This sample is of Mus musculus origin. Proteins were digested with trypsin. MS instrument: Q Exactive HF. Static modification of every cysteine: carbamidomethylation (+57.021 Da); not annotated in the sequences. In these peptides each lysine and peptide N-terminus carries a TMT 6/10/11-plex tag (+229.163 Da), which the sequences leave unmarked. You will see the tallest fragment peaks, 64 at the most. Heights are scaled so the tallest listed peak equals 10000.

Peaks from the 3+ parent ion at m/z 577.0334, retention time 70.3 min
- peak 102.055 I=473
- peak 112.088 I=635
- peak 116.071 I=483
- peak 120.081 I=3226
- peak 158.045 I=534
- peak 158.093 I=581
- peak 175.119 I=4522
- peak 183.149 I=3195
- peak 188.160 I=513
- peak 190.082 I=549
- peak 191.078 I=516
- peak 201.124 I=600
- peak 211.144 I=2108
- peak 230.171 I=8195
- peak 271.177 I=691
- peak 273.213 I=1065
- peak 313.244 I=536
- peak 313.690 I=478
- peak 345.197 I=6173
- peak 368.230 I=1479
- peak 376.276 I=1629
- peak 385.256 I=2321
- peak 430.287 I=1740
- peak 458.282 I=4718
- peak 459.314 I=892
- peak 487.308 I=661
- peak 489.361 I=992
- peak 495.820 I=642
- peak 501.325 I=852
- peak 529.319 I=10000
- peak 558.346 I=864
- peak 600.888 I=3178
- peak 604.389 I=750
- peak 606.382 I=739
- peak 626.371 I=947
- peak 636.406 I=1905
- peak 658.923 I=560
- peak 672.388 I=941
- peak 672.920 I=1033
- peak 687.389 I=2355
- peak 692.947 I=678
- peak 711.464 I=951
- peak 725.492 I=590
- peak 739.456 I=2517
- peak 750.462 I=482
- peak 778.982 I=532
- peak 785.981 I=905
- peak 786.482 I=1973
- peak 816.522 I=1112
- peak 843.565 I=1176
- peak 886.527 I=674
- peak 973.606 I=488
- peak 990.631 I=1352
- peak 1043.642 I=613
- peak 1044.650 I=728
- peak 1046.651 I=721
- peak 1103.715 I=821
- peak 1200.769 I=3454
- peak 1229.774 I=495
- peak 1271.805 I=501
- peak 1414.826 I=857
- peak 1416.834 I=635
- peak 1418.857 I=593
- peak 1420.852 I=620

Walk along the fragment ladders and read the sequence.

Converting the precursor at m/z 577.0334 (3+) to neutral mass gives 1728.078 Da.

y series (read from the C-terminus; start 19.018, water plus a proton):
y1 175.119: +156.101 = R
y3 385.256: +210.137 = a gap that fits L/I + P (order open)
y5 843.565: +458.309 = a gap that fits K(+229.16) + T (order open)
y6 990.631: +147.066 = F
y7 1103.715: +113.084 = L/I
y8 1200.769: +97.054 = P
y9 1271.805: +71.036 = A
Remaining mass between the last y ion and MH+: 457.28 = a gap that fits D + L/I, or E + V, after taking off the terminal +229.16 (order open)

b-ion ladder, read starting at the N-terminus, from a single proton (1.007):
b1 345.197: +344.190 = D with the terminal +229.16
b2 458.282: +113.085 = L/I
b3 529.319: +71.037 = A
b4 626.371: +97.052 = P
b5 739.456: +113.085 = L/I
b6 886.527: +147.071 = F

From these steps alone: DLAPLF(458.309 Da)(210.137 Da)R. Leu and Ile weigh the same, so both are written L.

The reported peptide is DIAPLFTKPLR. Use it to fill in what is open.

TK[TMT6plex] weighs 458.306, for the gap of 458.309.
PL weighs 210.137, for the gap of 210.137.
The peptide's calculated mass is 1728.070 Da.

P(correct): 99%
Explained peaks: 175.119 y_1; 385.256 y_3; 843.565 y_5; 990.631 y_6; 495.820 y_6^2; 1103.715 y_7; 1200.769 y_8; 600.888 y_8^2; 1271.805 y_9; 636.406 y_9^2; 692.947 y_10^2; 345.197 b_1; 458.282 b_2; 529.319 b_3; 626.371 b_4; 739.456 b_5; 886.527 b_6; 672.920 b_8^2; 158.093 y_1-NH3; 271.177 y_2-NH3; 368.230 y_3-NH3; 725.492 y_4-NH3; 973.606 y_6-NH3; 487.308 y_6-NH3^2; 430.287 a_2; 501.325 a_3; 711.464 a_5; 183.149 int(PL-CO); 211.144 int(PL); 459.314 int(TK); 606.382 int(FTK); 816.522 int(PLFTK); 112.088 immonium R-NH3; 120.081 immonium F; 230.171 intact tag